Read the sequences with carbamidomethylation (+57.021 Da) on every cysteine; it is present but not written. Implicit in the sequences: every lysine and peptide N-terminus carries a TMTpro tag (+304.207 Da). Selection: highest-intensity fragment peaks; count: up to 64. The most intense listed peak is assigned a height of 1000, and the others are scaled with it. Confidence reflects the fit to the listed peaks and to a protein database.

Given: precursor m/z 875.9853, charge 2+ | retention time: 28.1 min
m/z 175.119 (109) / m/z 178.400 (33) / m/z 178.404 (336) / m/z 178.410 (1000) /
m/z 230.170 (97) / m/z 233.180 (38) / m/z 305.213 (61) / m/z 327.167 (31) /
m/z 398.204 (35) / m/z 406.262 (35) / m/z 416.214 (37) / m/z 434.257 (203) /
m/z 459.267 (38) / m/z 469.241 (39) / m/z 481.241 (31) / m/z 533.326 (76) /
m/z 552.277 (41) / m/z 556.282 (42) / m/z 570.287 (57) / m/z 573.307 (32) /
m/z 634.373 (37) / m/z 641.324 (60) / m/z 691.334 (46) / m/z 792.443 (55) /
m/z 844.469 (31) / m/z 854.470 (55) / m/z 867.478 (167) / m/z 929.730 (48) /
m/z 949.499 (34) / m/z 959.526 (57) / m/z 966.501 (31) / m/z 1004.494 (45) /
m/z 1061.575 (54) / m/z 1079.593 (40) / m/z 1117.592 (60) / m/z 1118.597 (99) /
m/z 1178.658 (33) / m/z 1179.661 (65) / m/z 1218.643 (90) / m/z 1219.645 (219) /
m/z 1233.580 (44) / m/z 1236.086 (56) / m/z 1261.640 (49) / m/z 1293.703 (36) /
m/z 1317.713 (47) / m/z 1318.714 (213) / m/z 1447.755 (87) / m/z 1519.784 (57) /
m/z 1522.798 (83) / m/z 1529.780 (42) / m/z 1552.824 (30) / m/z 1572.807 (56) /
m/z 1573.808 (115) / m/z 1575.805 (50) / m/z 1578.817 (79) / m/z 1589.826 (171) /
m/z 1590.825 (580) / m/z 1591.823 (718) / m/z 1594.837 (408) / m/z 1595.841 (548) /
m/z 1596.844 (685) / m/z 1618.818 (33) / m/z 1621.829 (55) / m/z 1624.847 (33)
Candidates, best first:
* EVTGTSSLVNGNLR [99%]
Elemental formula: C67[13C]7H128N20[15N]2O26; Calculated monoisotopic mass: 1749.9546 Da; Mass error: +0.8 ppm; Bonds covered: 9 of 13; Protein: Uncharacterized protein C6orf132 (C6orf132, Q5T0Z8); Residues: 107-120; Organism: Homo sapiens; Neutral mass: 1749.956 Da
What each peak is:
m/z 175.119 (109) = y1 / m/z 178.400 (33) = ? / m/z 178.404 (336) = ? / m/z 178.410 (1000) = ? /
m/z 230.170 (97) = ? / m/z 233.180 (38) = ? / m/z 305.213 (61) = whole tag / m/z 327.167 (31) = ? /
m/z 398.204 (35) = ? / m/z 406.262 (35) = a1 / m/z 416.214 (37) = ? / m/z 434.257 (203) = b1 /
m/z 459.267 (38) = y4 / m/z 469.241 (39) = ? / m/z 481.241 (31) = ? / m/z 533.326 (76) = b2 /
m/z 552.277 (41) = ? / m/z 556.282 (42) = y5-NH3 / m/z 570.287 (57) = ? / m/z 573.307 (32) = y5 /
m/z 634.373 (37) = b3 / m/z 641.324 (60) = ? / m/z 691.334 (46) = ? / m/z 792.443 (55) = b5 /
m/z 844.469 (31) = ? / m/z 854.470 (55) = ? / m/z 867.478 (167) = parent-NH3 2+ / m/z 929.730 (48) = ? /
m/z 949.499 (34) = ? / m/z 959.526 (57) = y9 / m/z 966.501 (31) = b7 / m/z 1004.494 (45) = ? /
m/z 1061.575 (54) = b8-H2O / m/z 1079.593 (40) = b8 / m/z 1117.592 (60) = y11 / m/z 1118.597 (99) = ? /
m/z 1178.658 (33) = b9 / m/z 1179.661 (65) = ? / m/z 1218.643 (90) = y12 / m/z 1219.645 (219) = ? /
m/z 1233.580 (44) = ? / m/z 1236.086 (56) = ? / m/z 1261.640 (49) = ? / m/z 1293.703 (36) = ? /
m/z 1317.713 (47) = y13 / m/z 1318.714 (213) = ? / m/z 1447.755 (87) = ? / m/z 1519.784 (57) = ? /
m/z 1522.798 (83) = ? / m/z 1529.780 (42) = ? / m/z 1552.824 (30) = ? / m/z 1572.807 (56) = ? /
m/z 1573.808 (115) = ? / m/z 1575.805 (50) = ? / m/z 1578.817 (79) = ? / m/z 1589.826 (171) = ? /
m/z 1590.825 (580) = ? / m/z 1591.823 (718) = ? / m/z 1594.837 (408) = ? / m/z 1595.841 (548) = ? /
m/z 1596.844 (685) = ? / m/z 1618.818 (33) = ? / m/z 1621.829 (55) = ? / m/z 1624.847 (33) = ?

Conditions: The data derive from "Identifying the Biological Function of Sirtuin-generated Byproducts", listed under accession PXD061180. The sample was sourced from Homo sapiens. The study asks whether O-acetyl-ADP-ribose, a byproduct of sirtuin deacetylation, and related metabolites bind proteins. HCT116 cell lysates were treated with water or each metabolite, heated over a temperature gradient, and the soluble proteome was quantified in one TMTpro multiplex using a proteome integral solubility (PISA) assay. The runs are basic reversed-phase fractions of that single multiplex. Experimental condition: strain: HCT116; material: cell lysate; extract: soluble fraction after 48-58 °C heat gradient; multiplexed treatments: water control, O-acetyl-ADP-ribose, ADP-ribose, nicotinamide, NAD, AMP (1 mM each). The peptides result from digestion with trypsin. The mass spectrometer used was Orbitrap Fusion Lumos, with HCD as the fragmentation method.